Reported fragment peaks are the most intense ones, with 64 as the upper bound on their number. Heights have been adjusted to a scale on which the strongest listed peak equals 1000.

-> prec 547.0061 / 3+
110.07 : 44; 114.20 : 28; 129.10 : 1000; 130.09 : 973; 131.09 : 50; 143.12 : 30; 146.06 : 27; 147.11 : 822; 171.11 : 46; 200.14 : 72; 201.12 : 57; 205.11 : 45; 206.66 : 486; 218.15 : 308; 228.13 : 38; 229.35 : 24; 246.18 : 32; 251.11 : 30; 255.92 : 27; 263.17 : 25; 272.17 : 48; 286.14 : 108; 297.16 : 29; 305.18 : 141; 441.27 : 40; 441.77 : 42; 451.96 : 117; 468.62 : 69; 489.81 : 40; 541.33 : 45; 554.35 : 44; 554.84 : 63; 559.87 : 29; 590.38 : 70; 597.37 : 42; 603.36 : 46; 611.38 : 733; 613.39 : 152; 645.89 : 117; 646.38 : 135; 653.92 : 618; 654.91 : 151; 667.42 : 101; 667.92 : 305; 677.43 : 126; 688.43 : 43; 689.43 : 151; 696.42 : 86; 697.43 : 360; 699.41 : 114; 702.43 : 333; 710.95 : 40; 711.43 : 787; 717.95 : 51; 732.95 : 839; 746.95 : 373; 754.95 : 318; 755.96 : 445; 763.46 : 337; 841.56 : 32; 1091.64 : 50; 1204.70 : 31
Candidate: IGDLVRARIINISAK
Match confidence: high, 99%
Alternative assignments: none close
Formula: C72H131N23O20
Precursor mass error: +1.5 ppm
Share of listed intensity explained: 60%
Bonds covered: 9 of 14
Taxon: Pyrococcus furiosus
Annotation: {"129.10": "y1-H2O", "130.09": "y1-NH3", "147.11": "y1", "711.43": "b13++", "611.38": "b11++", "746.95": "b14++", "763.46": "y14++", "702.43": "b13-H2O++", "754.95": "y14-NH3++", "218.15": "y2", "667.92": "b12++", "305.18": "y3", "677.43": "y12++", "451.96": "y12+++", "286.14": "b3", "200.14": "y2-H2O", "201.12": "y2-NH3", "171.11": "b2", "541.33": "p-NH3+++", "554.35": "b10++", "441.27": "b8++", "228.13": "int. IN", "143.12": "a2"}

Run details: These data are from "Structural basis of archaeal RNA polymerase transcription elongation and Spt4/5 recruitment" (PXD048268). The sample was sourced from Pyrococcus furiosus. Sample conditions: material: His-tag affinity eluate from cell lysate; genotype: His-tagged rpoD (RNA polymerase subunit D); treatment: pulldown bait: His-tagged RNA polymerase; time: 12 hours growth; medium: half-strength SME with yeast extract, peptone, pyruvate; setting: 95 °C, anaerobic. Protease for the digest: trypsin. MS instrument: Q Exactive HF.